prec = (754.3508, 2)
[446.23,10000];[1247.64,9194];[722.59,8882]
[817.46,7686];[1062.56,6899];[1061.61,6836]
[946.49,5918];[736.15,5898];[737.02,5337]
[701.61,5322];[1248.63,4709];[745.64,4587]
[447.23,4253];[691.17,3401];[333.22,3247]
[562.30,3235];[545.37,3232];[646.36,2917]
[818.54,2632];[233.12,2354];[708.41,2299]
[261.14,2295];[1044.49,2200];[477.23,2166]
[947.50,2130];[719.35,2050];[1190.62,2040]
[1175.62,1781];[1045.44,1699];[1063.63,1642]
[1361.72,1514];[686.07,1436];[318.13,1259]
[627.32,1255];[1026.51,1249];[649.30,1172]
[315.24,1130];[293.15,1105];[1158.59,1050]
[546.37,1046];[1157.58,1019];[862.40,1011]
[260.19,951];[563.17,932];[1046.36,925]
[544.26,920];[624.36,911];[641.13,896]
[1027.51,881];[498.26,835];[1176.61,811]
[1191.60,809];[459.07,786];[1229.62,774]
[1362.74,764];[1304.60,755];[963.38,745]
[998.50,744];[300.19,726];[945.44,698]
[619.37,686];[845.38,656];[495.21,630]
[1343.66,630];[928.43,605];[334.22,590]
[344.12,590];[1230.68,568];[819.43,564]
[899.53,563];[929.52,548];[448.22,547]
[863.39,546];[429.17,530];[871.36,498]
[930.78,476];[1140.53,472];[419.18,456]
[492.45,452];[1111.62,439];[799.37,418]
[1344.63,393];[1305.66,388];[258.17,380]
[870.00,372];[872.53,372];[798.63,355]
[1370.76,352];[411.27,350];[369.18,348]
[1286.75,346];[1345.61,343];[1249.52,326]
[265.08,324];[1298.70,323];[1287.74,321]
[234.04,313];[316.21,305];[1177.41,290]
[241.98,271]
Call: M(+15.99)LGEDEGNTVLE(+57.02)K
Confidence: moderate, 75%
Other contenders: none found
Fragment annotation: a(2) = 233.12; b(2) = 261.14; b(3)-H2O = 300.19; y(2)-H2O = 315.24; b(3) = 318.13; y(2) = 333.22; a(4) = 419.18; y(3) = 446.23; b(5)-H2O = 544.26; y(4) = 545.37; y(4) 13C = 546.37; b(5) = 562.30; b(5) 13C = 563.17; y(11)^2 = 624.36; y(5) = 646.36; b(6) = 691.17; precursor-H2O^2 = 745.64; y(7) = 817.46; y(7) 13C = 818.54; b(8)-NH3 = 845.38; b(8) = 862.40; b(8) 13C = 863.39; y(8)-H2O = 928.43; b(9)-H2O = 945.44; y(8) = 946.49; y(8) 13C = 947.50; b(9) = 963.38; b(10)-H2O or y(9)-NH3 = 1044.49; y(9) = 1061.61; b(10) = 1062.56; b(10) 13C = 1063.63; b(11)-H2O = 1157.58; b(11)-NH3 = 1158.59; b(11) = 1175.62; b(11) 13C = 1176.61; y(10) = 1190.62; y(10) 13C = 1191.60; y(11)-H2O = 1229.62; y(11) = 1247.64; y(11) 13C = 1248.63; b(12) = 1361.72; b(12) 13C = 1362.74

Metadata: The sample material stems from Saccharomyces cerevisiae. Proteins were proteolysed with trypsin. Instrument: Orbitrap Fusion. Low-resolution MS/MS; allow 0.5 m/z on fragment masses.